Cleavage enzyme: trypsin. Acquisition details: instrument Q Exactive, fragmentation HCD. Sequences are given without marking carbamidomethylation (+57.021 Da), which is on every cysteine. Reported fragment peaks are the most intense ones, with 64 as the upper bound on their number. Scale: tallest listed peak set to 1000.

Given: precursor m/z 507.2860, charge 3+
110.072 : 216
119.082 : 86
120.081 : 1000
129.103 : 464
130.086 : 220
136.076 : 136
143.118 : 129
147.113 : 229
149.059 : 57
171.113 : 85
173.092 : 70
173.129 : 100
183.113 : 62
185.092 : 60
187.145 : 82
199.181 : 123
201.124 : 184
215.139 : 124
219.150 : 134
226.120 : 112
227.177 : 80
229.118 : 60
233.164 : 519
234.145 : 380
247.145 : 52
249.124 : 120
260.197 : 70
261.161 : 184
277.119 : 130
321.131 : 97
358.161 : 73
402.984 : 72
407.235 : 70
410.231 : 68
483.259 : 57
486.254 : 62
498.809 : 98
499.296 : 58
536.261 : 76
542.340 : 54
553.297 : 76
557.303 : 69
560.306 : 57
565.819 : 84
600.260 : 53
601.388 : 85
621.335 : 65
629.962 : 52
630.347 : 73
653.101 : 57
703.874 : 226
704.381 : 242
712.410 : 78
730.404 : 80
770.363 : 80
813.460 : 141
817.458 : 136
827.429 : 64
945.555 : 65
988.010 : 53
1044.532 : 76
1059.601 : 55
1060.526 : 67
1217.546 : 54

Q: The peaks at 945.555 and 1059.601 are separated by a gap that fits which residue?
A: The gap amounts to 114.046; the matching residue is asparagine (N) at residue mass 114.043.

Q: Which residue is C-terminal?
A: Lysine [K].

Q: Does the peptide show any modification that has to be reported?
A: The answer is no.

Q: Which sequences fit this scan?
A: IFEANKIDELISK
Reliability: 99%

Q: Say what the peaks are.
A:
* 120.081 = imm F
* 129.103 = y1-H2O
* 130.086 = y1-NH3
* 147.113 = y1
* 173.129 = internal IS-CO
* 183.113 = internal IS-H2O
* 199.181 = internal LI-CO
* 201.124 = internal IS
* 227.177 = internal LI
* 229.118 = internal ID
* 233.164 = a2
* 234.145 = y2
* 249.124 = internal FE-CO
* 261.161 = b2
* 277.119 = internal FE
* 358.161 = internal IDE
* 486.254 = internal KIDE
* 557.303 = y10-NH3++
* 565.819 = y10++
* 621.335 = y11-H2O++
* 630.347 = y11++
* 703.874 = y12++
* 704.381 = y6
* 817.458 = y7
* 945.555 = y8
* 1059.601 = y9
* 1060.526 = b9

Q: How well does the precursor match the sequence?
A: The mass error is +4.5 ppm, as the calculated m/z is 507.2837.

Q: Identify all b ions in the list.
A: b2 and b9.